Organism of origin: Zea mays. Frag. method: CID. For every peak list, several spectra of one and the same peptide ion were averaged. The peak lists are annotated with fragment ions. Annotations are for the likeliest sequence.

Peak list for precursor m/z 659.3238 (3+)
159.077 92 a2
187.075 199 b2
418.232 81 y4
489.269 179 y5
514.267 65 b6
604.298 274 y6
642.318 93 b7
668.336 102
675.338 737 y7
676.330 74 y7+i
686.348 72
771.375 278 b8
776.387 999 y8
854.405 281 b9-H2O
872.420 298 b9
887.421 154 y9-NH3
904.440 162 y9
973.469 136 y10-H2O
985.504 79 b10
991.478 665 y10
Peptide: DAAGKAQETLSQTADAAAEK (0.99)
Modifications: none; Formula: C80H134N24O34; Calculated monoisotopic mass: 1974.9494 Da; Explained intensity: 97%; Bond coverage: 12 of 19